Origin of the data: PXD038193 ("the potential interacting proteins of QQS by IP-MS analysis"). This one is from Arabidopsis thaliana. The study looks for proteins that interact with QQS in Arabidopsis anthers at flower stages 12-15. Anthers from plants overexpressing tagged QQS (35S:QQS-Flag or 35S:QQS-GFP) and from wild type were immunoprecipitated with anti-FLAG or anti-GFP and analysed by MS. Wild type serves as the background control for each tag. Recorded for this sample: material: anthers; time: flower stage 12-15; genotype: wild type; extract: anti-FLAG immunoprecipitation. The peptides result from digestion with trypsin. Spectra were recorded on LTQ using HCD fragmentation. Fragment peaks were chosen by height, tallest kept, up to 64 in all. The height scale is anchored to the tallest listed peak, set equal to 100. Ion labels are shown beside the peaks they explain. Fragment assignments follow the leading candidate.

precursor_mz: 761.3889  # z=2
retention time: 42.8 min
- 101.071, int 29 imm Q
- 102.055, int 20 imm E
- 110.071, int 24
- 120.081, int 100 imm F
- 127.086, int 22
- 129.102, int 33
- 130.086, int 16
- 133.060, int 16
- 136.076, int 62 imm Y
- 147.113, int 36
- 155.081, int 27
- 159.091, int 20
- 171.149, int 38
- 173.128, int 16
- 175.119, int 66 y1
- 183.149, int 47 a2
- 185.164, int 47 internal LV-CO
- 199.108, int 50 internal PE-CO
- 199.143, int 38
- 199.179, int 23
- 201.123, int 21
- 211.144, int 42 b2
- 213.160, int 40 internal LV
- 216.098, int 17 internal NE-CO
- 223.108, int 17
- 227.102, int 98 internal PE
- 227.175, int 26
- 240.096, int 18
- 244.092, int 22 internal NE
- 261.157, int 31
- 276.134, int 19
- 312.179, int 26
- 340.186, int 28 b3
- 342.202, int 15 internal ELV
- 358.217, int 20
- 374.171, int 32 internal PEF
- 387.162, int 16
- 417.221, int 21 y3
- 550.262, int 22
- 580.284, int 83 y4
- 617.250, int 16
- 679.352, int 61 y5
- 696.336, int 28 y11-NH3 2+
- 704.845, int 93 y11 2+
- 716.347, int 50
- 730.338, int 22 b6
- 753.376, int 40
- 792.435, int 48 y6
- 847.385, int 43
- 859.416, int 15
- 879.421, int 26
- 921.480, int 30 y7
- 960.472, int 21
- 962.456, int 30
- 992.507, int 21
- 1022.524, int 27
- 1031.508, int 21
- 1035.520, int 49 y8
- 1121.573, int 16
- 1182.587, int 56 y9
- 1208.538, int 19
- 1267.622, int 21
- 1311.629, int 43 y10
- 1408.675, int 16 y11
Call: IPEFNELVYQNR
Reliability: 99%
Runners-up: none
Calculated monoisotopic mass: 1520.7623 Da
Mass error: +0.6 ppm
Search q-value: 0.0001